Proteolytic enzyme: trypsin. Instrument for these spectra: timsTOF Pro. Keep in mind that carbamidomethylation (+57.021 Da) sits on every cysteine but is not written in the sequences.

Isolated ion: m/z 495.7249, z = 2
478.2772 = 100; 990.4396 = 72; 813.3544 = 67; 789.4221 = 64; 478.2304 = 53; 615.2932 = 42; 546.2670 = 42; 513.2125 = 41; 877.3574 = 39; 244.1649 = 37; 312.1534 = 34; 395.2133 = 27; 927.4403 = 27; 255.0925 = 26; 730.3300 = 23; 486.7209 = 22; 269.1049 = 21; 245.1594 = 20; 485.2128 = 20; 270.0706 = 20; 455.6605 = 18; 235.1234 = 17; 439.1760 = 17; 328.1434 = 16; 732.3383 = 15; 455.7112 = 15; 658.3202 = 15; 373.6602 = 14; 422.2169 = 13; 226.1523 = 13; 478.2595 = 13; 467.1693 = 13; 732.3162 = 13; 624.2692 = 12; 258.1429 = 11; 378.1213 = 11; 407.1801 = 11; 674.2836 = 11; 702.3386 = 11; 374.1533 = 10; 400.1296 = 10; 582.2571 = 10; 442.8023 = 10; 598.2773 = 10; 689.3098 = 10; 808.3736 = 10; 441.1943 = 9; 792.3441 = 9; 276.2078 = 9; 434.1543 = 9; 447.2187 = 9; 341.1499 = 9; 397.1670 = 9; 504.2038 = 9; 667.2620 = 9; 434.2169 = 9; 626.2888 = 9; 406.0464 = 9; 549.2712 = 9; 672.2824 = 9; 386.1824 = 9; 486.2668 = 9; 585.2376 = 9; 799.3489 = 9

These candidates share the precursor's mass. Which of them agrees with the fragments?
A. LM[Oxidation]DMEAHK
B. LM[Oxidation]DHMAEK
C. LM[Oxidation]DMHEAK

LM[Oxidation]DHMAEK, listed as B. Looking at matched b and y ions, we get 4 for A, 6 for B and 4 for C.

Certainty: 0.99
Labelled peaks:
990.44 p
813.35 y7-CH4SO
478.23 y4
615.29 y5
513.21 b4
877.36 y7
312.15 b3-CH4SO
730.33 y6
486.72 p-H2O(2+)
439.18 y7(2+)
258.14 y2-H2O
407.18 y7-CH4SO(2+)
598.28 y5-NH3